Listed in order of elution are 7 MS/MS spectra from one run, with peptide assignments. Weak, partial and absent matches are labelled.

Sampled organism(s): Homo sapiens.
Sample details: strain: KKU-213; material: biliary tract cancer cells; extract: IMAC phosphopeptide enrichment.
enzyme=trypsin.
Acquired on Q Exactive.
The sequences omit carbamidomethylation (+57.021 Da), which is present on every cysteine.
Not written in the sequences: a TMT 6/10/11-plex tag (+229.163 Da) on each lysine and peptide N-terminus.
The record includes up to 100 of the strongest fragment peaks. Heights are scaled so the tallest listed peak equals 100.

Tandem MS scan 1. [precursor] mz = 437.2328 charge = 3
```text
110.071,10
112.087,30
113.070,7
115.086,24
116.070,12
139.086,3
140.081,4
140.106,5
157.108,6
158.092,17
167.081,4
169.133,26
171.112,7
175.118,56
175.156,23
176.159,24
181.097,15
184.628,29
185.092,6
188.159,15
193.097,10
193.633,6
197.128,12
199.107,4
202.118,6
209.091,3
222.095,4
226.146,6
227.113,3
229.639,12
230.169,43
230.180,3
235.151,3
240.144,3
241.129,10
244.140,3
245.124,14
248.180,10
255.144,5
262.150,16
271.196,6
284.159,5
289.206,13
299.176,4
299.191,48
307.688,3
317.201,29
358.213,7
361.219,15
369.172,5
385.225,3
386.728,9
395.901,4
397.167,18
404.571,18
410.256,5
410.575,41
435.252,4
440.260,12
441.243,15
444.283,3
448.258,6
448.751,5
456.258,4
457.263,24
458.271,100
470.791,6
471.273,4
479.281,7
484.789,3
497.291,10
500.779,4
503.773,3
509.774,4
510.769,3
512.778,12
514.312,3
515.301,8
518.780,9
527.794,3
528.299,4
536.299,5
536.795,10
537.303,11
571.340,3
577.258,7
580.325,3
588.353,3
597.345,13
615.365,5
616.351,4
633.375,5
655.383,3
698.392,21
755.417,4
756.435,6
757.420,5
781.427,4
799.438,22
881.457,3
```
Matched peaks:
  112.09 R-NH3 immonium
  157.11 y1-H2O
  158.09 y1-NH3
  175.12 y1
  229.64 y4++
  230.17 cleaved tag
  244.14 y2-H2O
  245.12 y2-NH3
  262.15 y2
  284.16 PVS internal
  299.18 y5-NH3++
  307.69 y5++
  358.21 y6++
  361.22 y3
  369.17 a1
  397.17 b1
  404.57 precursor-H3PO4+++
  440.26 y4-H2O
  441.24 y4-NH3
  448.26 y8-H2O++
  448.75 y8-NH3++
  456.26 PTTR internal
  457.26 y8++
  458.27 y4
  497.29 b3-H3PO4
  577.26 b3-H2O
  597.35 y5-NH3
  698.39 y6-NH3
  799.44 y7-NH3
Possible identities:
1. S[Phospho]PTTRPVSR: high

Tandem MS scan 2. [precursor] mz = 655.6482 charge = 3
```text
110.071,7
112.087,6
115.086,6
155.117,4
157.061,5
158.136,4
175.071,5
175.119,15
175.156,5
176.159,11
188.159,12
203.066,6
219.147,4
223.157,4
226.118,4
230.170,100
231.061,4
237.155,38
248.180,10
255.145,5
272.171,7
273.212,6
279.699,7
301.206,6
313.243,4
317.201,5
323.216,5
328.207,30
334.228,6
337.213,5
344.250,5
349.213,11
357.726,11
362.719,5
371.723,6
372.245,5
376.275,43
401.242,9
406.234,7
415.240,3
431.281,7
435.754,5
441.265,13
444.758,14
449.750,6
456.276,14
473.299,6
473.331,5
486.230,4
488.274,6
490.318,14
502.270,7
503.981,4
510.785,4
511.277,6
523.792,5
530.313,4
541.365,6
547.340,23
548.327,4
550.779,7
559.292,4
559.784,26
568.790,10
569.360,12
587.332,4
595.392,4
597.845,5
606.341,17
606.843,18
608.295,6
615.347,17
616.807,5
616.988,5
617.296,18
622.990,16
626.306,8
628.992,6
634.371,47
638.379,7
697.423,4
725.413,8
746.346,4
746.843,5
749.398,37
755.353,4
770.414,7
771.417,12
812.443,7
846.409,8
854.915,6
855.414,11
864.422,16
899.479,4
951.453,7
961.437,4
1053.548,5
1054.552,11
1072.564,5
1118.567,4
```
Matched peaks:
  112.09 R-NH3 immonium
  230.17 cleaved tag
  237.16 b2++
  317.20 b1
  328.21 b4-H3PO4++
  371.72 b5-H3PO4++
  376.28 y1
  415.24 b6-H3PO4++
  456.28 b2-NH3
  473.30 b2
  490.32 y2
  502.27 b8-H3PO4++
  530.31 y3-NH3
  547.34 y3
  559.29 b9-H3PO4++
  569.36 b3-NH3
  616.81 b10-H3PO4++
  634.37 y4
  749.40 y5
  846.41 y6-NH3
Possible identities:
1. SRLS[Phospho]SSSSNDSGNK with an M+1 precursor: low
2. SRLSS[Phospho]SSSNDSGNK with an M+1 precursor: very low

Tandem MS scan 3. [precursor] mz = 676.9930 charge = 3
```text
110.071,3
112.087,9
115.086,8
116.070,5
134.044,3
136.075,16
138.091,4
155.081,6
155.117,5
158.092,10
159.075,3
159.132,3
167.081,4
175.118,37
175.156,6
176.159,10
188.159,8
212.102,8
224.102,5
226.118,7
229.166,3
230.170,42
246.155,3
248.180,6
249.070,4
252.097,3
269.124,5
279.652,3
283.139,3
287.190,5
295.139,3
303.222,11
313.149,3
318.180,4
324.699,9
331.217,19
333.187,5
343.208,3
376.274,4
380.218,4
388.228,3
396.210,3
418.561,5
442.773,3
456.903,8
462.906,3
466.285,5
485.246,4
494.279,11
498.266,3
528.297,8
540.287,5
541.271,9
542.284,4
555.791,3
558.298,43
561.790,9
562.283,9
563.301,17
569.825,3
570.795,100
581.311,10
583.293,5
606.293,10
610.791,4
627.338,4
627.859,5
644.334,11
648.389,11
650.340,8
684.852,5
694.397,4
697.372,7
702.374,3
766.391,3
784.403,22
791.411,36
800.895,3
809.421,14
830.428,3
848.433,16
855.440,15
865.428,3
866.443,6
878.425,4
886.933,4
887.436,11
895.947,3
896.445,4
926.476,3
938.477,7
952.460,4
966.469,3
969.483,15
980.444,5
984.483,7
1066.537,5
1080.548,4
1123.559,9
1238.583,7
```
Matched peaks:
  112.09 R-NH3 immonium
  136.08 Y immonium
  155.08 GP internal
  158.09 y1-NH3
  159.08 AS internal
  175.12 y1
  212.10 PN internal
  226.12 PQ internal
  230.17 cleaved tag
  246.16 y2
  269.12 GPN internal
  279.65 y5++
  283.14 PNA internal
  295.14 PQS-H2O internal
  303.22 a1
  313.15 PQS internal
  331.22 b1
  333.19 y3
  456.90 y13+++
  466.29 a2
  485.25 y9-NH3++
  494.28 b2
  540.29 y5-H2O
  541.27 y5-NH3
  542.28 y10++
  558.30 y5
  561.79 y11-H2O++
  562.28 y11-NH3++
  563.30 b3-H3PO4
  570.80 y11++
  644.33 precursor-H3PO4+++
  684.85 y13++
  697.37 y6-NH3
  784.40 y7-NH3
  791.41 b5-H3PO4
  800.90 y15-H3PO4++
  848.43 b6-H3PO4
  855.44 y8-NH3
  969.48 y9-NH3
  1066.54 y10-NH3
  1123.56 y11-NH3
  1238.58 y12-NH3
Possible identities:
1. TYS[Phospho]IDGPNASRPQSAR: high

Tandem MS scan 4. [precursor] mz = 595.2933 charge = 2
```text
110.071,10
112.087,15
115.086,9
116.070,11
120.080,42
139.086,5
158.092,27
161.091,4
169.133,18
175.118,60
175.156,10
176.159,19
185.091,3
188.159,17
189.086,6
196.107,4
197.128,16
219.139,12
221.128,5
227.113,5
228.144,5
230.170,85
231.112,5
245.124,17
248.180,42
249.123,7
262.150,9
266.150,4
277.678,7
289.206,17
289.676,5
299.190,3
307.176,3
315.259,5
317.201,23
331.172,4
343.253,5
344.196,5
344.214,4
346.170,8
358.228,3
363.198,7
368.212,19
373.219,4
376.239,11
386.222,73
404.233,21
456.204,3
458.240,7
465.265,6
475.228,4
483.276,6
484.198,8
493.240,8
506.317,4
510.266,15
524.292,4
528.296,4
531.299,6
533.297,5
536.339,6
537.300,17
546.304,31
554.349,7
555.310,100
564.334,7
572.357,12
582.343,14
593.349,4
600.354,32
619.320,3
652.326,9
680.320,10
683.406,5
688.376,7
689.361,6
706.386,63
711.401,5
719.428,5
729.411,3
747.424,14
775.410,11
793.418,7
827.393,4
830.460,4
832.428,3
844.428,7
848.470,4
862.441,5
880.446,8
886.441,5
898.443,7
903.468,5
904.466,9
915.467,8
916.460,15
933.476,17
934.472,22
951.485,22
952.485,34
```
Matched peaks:
  112.09 R-NH3 immonium
  120.08 F immonium
  158.09 y1-NH3
  175.12 y1
  230.17 cleaved tag
  245.12 y2-NH3
  262.15 y2
  289.21 a1
  317.20 b1
  344.20 PVF internal
  346.17 y3-NH3
  363.20 y3
  386.22 b2-H3PO4
  456.20 a2
  483.28 b3-H3PO4
  484.20 b2
  493.24 y4-NH3
  510.27 y4
  546.30 precursor-H3PO4++
  582.34 b4-H3PO4
  652.33 a4
  680.32 b4
  688.38 y6-H2O
  689.36 y6-NH3
  706.39 y6
  729.41 b5-H3PO4
  775.41 y7-H3PO4
  827.39 b5
  830.46 b6-H3PO4
Possible identities:
1. SS[Phospho]PVFTSR: high

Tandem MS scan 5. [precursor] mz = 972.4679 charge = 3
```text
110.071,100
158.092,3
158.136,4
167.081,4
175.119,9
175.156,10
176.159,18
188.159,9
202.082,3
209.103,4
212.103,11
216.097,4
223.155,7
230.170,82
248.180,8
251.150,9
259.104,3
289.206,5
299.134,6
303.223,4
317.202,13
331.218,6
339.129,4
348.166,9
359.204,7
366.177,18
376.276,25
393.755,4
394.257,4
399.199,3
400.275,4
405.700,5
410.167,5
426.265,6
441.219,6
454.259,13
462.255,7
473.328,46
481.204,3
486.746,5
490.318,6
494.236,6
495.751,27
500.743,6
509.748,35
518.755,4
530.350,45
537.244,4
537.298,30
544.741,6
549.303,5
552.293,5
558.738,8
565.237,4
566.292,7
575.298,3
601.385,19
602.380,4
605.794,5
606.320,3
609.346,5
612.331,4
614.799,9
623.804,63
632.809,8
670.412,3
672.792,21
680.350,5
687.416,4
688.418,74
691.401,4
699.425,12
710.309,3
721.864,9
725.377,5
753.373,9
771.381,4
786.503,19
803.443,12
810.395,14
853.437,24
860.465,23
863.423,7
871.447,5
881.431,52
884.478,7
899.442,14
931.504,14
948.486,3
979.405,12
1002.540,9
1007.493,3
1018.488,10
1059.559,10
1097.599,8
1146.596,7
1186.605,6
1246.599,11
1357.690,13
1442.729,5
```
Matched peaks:
  110.07 H immonium
  202.08 NS internal
  209.10 AH internal
  212.10 PN internal
  216.10 SGA internal
  223.16 HL-CO internal
  230.17 cleaved tag
  251.15 HL internal
  259.10 NSG internal
  289.21 a1
  299.13 PNS internal
  317.20 b1
  366.18 HLD internal
  376.28 y1
  405.70 b6-H2O++
  426.27 a2
  441.22 b7-H2O++
  454.26 b2
  473.33 y2
  509.75 b8-H2O++
  518.76 b8++
  530.35 y3
  537.30 b3-H2O
  566.29 b9-H2O++
  575.30 b9++
  601.39 y4
  623.80 b10-H2O++
  632.81 b10++
  670.41 y5-H2O
  680.35 b11-H2O++
  688.42 y5
  753.37 b5-H2O
  771.38 b5
  803.44 y6
  810.40 b6-H2O
  860.47 y7
  871.45 a7
  881.43 b7-H2O
  899.44 b7
  931.50 y8
  1002.54 y9
  1018.49 b8-H2O
  1059.56 y10
  1146.60 y11
  1246.60 b10-H2O
  1357.69 y13
Possible identities:
1. SHTSEGAHLDIT[Phospho]PNSGAAGN[Deamidated]SAGPK: fairly high

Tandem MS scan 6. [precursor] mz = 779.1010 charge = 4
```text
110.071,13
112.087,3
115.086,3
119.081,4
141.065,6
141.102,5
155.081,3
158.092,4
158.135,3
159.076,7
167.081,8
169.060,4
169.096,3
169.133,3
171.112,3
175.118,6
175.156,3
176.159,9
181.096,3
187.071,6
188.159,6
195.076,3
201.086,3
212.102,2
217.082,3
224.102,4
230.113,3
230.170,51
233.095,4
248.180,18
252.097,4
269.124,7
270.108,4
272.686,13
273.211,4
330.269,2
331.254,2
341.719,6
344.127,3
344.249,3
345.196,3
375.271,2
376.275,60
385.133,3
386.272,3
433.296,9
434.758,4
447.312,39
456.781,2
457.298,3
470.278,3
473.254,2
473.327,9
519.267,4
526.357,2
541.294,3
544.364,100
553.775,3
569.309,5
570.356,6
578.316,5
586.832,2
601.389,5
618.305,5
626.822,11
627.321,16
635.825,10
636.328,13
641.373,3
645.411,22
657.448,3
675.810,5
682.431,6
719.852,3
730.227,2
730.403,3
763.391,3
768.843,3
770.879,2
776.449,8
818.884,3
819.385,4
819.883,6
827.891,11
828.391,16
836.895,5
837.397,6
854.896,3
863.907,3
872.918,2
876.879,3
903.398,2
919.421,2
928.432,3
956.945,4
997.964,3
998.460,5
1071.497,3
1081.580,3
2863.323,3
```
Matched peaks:
  112.09 R-NH3 immonium
  141.07 AS-H2O internal
  141.10 PA-CO internal
  159.08 AS internal
  169.06 GE-H2O internal
  169.10 PA internal
  187.07 GE internal
  201.09 AE internal
  217.08 SE internal
  230.17 cleaved tag
  233.10 MT internal
  272.69 y3++
  341.72 b4-H3PO4++
  376.28 y1
  386.27 b1
  434.76 b5-H3PO4++
  447.31 y2
  470.28 b6-H3PO4++
  519.27 b6++
  526.36 y3-H2O
  544.36 y3
  553.78 b7-H2O++
  578.32 b8-H3PO4++
  635.83 b9-H3PO4++
  636.33 b9-H3PO4++ M+1
  645.41 y4
  675.81 b9-H2O++
  682.43 b4-H3PO4
  768.84 b11-H2O++
  776.45 y5
  836.90 b13-H3PO4++
  837.40 b13-H3PO4++ M+1
  876.88 b13-H2O++
Possible identities:
1. RRAS[Phospho]WASEN[Deamidated]GETDAEGT[Phospho]QMTPAK with an M+1 precursor: fairly high

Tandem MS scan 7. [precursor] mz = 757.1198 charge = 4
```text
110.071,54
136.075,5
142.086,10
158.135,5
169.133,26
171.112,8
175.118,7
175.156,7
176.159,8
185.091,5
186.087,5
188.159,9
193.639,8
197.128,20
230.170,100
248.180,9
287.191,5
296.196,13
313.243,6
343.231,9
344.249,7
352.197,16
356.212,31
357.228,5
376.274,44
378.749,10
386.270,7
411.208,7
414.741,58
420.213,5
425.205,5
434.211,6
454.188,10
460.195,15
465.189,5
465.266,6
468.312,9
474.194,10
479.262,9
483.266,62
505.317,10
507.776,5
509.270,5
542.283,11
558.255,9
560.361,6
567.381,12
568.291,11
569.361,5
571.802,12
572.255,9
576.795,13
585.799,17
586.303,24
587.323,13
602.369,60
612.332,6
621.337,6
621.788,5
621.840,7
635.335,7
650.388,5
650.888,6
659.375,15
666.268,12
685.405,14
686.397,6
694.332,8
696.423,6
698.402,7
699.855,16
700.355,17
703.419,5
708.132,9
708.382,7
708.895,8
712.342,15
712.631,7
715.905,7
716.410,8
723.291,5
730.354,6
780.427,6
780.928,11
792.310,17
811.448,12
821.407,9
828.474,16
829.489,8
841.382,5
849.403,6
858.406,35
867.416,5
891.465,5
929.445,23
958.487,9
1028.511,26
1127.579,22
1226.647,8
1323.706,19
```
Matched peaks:
  193.64 b1++
  230.17 cleaved tag
  357.23 b4++
  376.27 y1
  386.27 b1
  414.74 b5++
  468.31 b2-NH3
  479.26 b6++
  505.32 y2
  507.78 b7++
  542.28 b8-H3PO4++
  567.38 b3-NH3
  585.80 b9-H3PO4++
  586.30 y10+++
  602.37 y3
  635.34 b10-H3PO4++
  650.39 y7-H3PO4++
  650.89 y7-H3PO4++ M+1
  685.41 y4-H3PO4
  696.42 b4-NH3
  699.86 b11-H3PO4++
  700.36 b11-H3PO4++ M+1
  715.91 y8-H3PO4++
  716.41 y8-H3PO4++ M+1
  780.43 y9-H3PO4++
  780.93 y9-H3PO4++ M+1
  811.45 b5-NH3
  828.47 b5
Possible identities:
1. RVVEDEGS[Phospho]SVEMEQKT[Phospho]PEK with an M+1 precursor: medium
2. RVVEDEGSS[Phospho]VEMEQKT[Phospho]PEK with an M+1 precursor: very low